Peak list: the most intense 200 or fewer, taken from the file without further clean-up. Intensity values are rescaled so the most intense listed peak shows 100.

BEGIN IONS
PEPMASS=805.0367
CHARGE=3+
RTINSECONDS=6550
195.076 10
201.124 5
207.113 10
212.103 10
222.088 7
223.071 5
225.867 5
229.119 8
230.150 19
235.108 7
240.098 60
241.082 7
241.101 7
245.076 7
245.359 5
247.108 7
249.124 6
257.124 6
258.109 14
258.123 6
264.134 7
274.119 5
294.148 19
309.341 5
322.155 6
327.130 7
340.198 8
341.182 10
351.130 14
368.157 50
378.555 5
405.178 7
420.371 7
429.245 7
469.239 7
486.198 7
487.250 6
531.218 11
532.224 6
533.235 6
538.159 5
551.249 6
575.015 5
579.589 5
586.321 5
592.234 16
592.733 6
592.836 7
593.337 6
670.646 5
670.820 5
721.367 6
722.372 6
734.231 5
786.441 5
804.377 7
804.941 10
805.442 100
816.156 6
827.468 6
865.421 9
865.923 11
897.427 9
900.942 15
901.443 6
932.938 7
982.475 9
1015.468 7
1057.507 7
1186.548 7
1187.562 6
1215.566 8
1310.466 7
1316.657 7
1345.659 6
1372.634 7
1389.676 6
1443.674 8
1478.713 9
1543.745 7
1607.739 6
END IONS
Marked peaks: 294.148 y2 +M[Oxidation]K, 551.249 y4 +EQ, 897.427 y14++, 932.938 y15++ +A, 258.109 b2 +EQ, 230.150 y2-CH4SO, 405.178 y3-NH3, 487.250 y4-CH4SO, 533.235 y4-H2O, 586.321 y5-CH4SO, 865.421 y14-CH4SO++, 900.942 y15-CH4SO++, 240.098 b2-H2O, 241.082 b2-NH3, 368.157 b3-H2O, 531.218 b4-H2O, 241.101 b2-H2O 13C, 532.224 b4-H2O 13C, 865.923 y14-CH4SO++ 13C, 901.443 y15-CH4SO++ 13C
Proposed peptides:
#1 EQQYAWDEDERLSIVEQM[Oxidation]K (prob. 90%)
Molecular formula: C103H157N27O38S
Theoretical neutral mass: 2412.0904 Da
Matched intensity: 35%
Bond coverage: 5 of 18
Protein match: DNA gyrase subunit B (gyrB, Q8KAA3)
Species: Chlorobaculum tepidum
Residues the ladder does not order: E1-Q2, Q3-Y4, W6-V15, E16-Q17, M18-K19

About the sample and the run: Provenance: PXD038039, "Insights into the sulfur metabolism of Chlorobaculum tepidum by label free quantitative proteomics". Species sampled: Chlorobaculum tepidum TLS. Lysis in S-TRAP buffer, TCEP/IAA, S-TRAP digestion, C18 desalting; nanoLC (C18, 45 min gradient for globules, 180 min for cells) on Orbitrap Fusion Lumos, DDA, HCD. Protein cleavage by trypsin. Spectra were acquired by HCD fragmentation.